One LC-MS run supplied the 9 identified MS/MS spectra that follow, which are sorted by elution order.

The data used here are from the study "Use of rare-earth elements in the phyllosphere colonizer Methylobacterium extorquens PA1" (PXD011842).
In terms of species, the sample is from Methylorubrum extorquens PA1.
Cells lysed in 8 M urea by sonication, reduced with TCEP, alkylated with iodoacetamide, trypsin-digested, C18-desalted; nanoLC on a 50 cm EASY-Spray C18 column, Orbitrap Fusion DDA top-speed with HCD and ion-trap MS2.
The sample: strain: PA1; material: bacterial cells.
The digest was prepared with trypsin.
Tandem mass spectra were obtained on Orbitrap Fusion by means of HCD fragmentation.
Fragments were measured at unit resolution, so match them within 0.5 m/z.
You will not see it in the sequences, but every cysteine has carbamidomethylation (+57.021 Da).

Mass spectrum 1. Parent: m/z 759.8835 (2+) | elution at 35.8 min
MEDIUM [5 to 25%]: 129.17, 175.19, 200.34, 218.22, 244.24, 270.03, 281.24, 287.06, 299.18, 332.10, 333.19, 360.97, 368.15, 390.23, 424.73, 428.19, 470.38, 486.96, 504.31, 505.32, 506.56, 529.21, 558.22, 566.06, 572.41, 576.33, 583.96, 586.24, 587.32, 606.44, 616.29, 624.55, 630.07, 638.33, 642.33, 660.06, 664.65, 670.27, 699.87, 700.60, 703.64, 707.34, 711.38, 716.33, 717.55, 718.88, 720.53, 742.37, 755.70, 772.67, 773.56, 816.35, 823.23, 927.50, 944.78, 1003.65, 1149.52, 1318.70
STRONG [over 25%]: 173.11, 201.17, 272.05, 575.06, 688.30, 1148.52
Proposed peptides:
1) TVAVGM(ox)QQIANGDAK	99%
Theoretical neutral mass: 1517.7508 Da; Explained intensity: 47%; Cleavages seen: 10 of 14; Residues whose order the peaks leave open: T1-V2, M6-Q7, I9-A10, A14-K15
Fragment ions: 218.22 is y2 | 333.19 is y3 | 390.23 is y4 | 504.31 is y5 | 688.30 is y7 | 816.35 is y8 | 1148.52 is y11 | 624.55 is y12++ | 1318.70 is y13 | 660.06 is y13++ | 201.17 is b2 | 272.05 is b3 | 428.19 is b5 | 129.17 is y1-H2O | 173.11 is a2 | 244.24 is a3 | 558.22 is y6-NH3 or b6-NH3 | 927.50 is b9-NH3 or y9-NH3 | 1149.52 is y11 iso1

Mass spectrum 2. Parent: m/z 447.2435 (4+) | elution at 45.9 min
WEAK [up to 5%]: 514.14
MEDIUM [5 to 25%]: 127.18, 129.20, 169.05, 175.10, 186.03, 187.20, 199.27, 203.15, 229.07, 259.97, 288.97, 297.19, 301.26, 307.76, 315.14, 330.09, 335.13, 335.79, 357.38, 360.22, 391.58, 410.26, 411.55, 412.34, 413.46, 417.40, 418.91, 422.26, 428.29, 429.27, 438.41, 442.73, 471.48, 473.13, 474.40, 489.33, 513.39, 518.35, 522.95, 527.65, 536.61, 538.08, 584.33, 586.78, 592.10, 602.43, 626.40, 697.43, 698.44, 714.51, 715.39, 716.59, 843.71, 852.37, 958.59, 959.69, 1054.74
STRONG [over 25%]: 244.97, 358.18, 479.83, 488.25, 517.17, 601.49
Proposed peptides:
1) AMKGEPTIDELIANRK	99%
Theoretical neutral mass: 1784.9455 Da; Explained intensity: 61%; Cleavages seen: 9 of 15; Organism: Methylorubrum extorquens; Residues whose order the peaks leave open: A1-M2, K3-E5, T7-I8, N14-K16
Fragment ions: 417.40 is y3 | 488.25 is y4 | 244.97 is y4++ | 601.49 is y5 | 301.26 is y5++ | 714.51 is y6 | 843.71 is y7 | 422.26 is y7++ | 958.59 is y8 | 479.83 is y8++ | 586.78 is y10++ | 203.15 is b2 | 517.17 is b5 | 307.76 is b6++ | 129.20 is y1-H2O | 626.40 is y11-H2O++ | 175.10 is a2 | 360.22 is a4 | 358.18 is y9+++ or b7++ | 536.61 is y9++ or b10++ | 697.43 is b7-H2O or y6-NH3 | 489.33 is y4 iso1 | 518.35 is b5 iso1 | 602.43 is y5 iso1 | 959.69 is y8 iso1

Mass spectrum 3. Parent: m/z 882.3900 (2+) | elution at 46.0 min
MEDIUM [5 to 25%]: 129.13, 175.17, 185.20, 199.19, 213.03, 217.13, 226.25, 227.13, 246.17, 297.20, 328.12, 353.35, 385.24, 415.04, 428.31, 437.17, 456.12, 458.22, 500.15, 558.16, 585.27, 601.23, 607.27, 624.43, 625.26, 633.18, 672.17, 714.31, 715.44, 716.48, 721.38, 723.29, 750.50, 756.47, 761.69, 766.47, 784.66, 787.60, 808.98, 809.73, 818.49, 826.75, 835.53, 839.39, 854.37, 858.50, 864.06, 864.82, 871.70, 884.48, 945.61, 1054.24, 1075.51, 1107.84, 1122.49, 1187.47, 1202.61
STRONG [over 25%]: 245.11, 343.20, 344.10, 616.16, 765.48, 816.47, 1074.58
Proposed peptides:
1) FSPDDGAEETVSADPAR	99%
Theoretical neutral mass: 1762.7646 Da; Explained intensity: 40%; Cleavages seen: 12 of 16; Residues whose order the peaks leave open: P3-D5, G6-A7, S12-A13
Fragment ions: 175.17 is y1 | 246.17 is y2 | 343.20 is y3 | 458.22 is y4 | 616.16 is y6 | 715.44 is y7 | 816.47 is y8 | 945.61 is y9 | 1074.58 is y10 | 1202.61 is y12 | 765.48 is y15++ | 808.98 is y16++ | 217.13 is b2-H2O | 601.23 is b6-H2O | 1075.51 is y10 iso1

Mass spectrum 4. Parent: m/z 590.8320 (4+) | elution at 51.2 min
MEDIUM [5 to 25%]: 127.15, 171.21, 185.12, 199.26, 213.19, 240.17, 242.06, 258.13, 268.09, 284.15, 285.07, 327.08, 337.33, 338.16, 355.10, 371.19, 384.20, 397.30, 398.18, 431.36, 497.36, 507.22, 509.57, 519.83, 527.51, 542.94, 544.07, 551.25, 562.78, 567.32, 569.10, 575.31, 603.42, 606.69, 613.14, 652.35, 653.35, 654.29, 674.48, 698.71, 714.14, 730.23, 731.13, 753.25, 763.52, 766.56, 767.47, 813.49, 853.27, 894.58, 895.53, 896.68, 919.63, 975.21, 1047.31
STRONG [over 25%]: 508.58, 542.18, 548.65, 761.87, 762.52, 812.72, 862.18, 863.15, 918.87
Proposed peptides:
1) IGPSGLIVTPGIRPAGAEAGDQKR	90%
Theoretical neutral mass: 2359.2972 Da; Explained intensity: 43%; Cleavages seen: 11 of 23; Organism: Methylorubrum extorquens; Residues whose order the peaks leave open: I1-G2, P10-E18, G20-D21, Q22-R24
Fragment ions: 431.36 is y3 | 603.42 is y5 | 674.48 is y6 | 761.87 is y15++ | 508.58 is y15+++ | 812.72 is y16++ | 542.18 is y16+++ | 862.18 is y17++ | 575.31 is y17+++ | 918.87 is y18++ | 975.21 is y19++ | 1047.31 is y21++ | 698.71 is y21+++ | 171.21 is b2 | 268.09 is b3 | 355.10 is b4 | 507.22 is b6-H2O | 240.17 is a3 | 384.20 is a5

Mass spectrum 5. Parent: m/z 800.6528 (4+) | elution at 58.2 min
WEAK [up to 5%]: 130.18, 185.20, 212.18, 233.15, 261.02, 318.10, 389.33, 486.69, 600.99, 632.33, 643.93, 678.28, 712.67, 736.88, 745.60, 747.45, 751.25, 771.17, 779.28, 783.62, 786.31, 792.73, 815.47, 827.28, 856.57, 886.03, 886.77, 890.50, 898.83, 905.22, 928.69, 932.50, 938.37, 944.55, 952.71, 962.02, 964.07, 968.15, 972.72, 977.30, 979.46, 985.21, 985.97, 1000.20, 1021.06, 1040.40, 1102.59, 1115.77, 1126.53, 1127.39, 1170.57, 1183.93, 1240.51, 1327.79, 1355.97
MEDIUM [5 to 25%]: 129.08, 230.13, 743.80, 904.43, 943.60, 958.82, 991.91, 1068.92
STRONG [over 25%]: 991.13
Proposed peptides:
1) TKPYGSSLDDHLDAEVAREPSLADTAATIR	99%
Theoretical neutral mass: 3198.5793 Da; Explained intensity: 56%; Cleavages seen: 9 of 29; Organism: Methylorubrum extorquens; Residues whose order the peaks leave open: T1-K2, G5-S7, A14-R30
Fragment ions: 886.03 is y17++ | 943.60 is y18++ | 1000.20 is y19++ | 1068.92 is y20++ | 1183.93 is y22++ | 1240.51 is y23++ | 1355.97 is y26++ | 904.43 is y26+++ | 958.82 is y27+++ | 991.13 is y28+++ | 230.13 is b2 | 212.18 is b2-H2O

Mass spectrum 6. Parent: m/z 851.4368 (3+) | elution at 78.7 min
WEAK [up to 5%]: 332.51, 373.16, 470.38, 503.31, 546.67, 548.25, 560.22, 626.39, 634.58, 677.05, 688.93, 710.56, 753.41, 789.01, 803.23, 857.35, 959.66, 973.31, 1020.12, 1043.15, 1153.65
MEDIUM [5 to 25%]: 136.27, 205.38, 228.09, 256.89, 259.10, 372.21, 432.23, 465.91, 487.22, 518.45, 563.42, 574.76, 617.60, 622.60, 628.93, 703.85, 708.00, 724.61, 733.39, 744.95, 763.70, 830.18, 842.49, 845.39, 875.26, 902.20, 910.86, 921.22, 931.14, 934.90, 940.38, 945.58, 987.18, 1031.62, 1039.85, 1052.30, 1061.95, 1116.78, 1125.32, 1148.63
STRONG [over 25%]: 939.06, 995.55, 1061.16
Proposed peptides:
1) FGVQMIGATAEAIDKAEDRNLFR	99%
Theoretical neutral mass: 2551.2853 Da; Explained intensity: 46%; Cleavages seen: 10 of 22; Organism: Methylorubrum extorquens; Residues whose order the peaks leave open: F1-V3, T9-A10, I13-D14, K15-R23
Fragment ions: 1148.63 is y9 | 574.76 is y9++ | 688.93 is y11++ | 724.61 is y12++ | 789.01 is y13++ | 875.26 is y15++ | 910.86 is y16++ | 939.06 is y17++ | 995.55 is y18++ | 1061.16 is y19++ | 1125.32 is y20++ | 432.23 is b4 | 563.42 is b5 | 733.39 is b7

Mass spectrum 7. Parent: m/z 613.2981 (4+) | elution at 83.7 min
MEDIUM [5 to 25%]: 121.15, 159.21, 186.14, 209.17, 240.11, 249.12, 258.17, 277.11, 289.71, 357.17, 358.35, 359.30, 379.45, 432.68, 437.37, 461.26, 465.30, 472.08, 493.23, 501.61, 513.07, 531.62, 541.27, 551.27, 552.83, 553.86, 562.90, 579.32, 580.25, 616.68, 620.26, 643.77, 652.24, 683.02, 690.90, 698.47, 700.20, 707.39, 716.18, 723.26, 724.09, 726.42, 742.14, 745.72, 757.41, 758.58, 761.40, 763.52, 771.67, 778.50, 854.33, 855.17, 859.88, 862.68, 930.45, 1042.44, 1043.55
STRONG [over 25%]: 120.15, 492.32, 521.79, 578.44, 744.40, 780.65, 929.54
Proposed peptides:
1) AHTTWFFEQFLLGDHQPGYR	99%
Theoretical neutral mass: 2449.1604 Da; Explained intensity: 52%; Cleavages seen: 11 of 19; Residues whose order the peaks leave open: A1-H2, T3-F6, G13-D14, P17-R20
Fragment ions: 492.32 is y4 | 620.26 is y5 | 757.41 is y6 | 379.45 is y6++ | 929.54 is y8 | 465.30 is y8++ | 1042.44 is y9 | 521.79 is y9++ | 578.44 is y10++ | 652.24 is y11++ | 716.18 is y12++ | 780.65 is y13++ | 209.17 is b2 | 744.40 is b6 | 761.40 is b12++ | 726.42 is b6-H2O | 854.33 is y14++ or y7-H2O | 120.15 is imm(F) | 159.21 is imm(W) | 493.23 is y4 iso1 | 930.45 is y8 iso1

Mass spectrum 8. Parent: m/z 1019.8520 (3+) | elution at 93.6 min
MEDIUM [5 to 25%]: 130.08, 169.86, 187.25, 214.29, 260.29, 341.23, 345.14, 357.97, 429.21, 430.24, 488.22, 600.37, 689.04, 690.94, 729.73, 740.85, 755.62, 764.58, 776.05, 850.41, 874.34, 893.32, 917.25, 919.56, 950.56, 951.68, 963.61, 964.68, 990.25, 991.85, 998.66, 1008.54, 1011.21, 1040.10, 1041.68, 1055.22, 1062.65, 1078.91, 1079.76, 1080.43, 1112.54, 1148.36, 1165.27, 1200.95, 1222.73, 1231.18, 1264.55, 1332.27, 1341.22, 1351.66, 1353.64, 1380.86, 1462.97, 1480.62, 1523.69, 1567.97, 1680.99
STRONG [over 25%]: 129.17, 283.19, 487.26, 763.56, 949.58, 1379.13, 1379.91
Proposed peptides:
1) DGKPLFAGDKYADLSQECLWYIGGIIK	99%
Theoretical neutral mass: 3056.5317 Da; Explained intensity: 48%; Cleavages seen: 13 of 26; Organism: Methylorubrum extorquens; Residues whose order the peaks leave open: D1-K3, P4-F6, G8-D9, K10-Q16, I26-K27
Fragment ions: 260.29 is y2 | 187.25 is y3++ | 487.26 is y5 | 600.37 is y6 | 763.56 is y7 | 949.58 is y8 | 1062.65 is y9 | 1222.73 is y10 | 1351.66 is y11 | 1078.91 is y18++ | 1165.27 is y20++ | 1200.95 is y21++ | 1379.13 is y24++ | 998.66 is b18++ | 1055.22 is b19++ | 1148.36 is b20++ | 129.17 is y1-H2O | 283.19 is b3-H2O | 488.22 is y5 iso1 | 764.58 is y7 iso1 | 950.56 is y8 iso1

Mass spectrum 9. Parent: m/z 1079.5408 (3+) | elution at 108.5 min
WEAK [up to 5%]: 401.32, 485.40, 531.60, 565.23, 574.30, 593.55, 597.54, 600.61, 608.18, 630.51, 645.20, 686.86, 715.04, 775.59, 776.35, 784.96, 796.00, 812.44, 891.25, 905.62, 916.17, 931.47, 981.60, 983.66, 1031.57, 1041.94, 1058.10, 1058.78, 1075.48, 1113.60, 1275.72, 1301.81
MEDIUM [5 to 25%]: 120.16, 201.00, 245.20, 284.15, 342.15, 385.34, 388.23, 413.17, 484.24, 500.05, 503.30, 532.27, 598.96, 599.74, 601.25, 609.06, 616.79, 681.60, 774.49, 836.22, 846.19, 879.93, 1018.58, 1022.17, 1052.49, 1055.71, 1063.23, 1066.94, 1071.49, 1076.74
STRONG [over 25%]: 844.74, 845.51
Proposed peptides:
1) EAVEATGATTSITFVAPPFAADAIMEAADAGLK	90%
Theoretical neutral mass: 3235.5959 Da; Explained intensity: 40%; Cleavages seen: 13 of 32; Organism: Methylorubrum extorquens; Residues whose order the peaks leave open: E1-A2, V3-A5, G7-T10, S11-V15, P18-A20, A21-I24, E26-A27, A30-K33
Fragment ions: 388.23 is y4 | 503.30 is y5 | 574.30 is y6 | 774.49 is y8 | 905.62 is y9 | 1275.72 is y13 | 796.00 is y16++ | 844.74 is y17++ | 879.93 is y18++ | 201.00 is b2 | 500.05 is b5 | 601.25 is b6 | 931.47 is b10 | 981.60 is b20++ | 1071.49 is y11-H2O | 812.44 is b9-H2O | 1113.60 is b12-H2O | 120.16 is imm(F)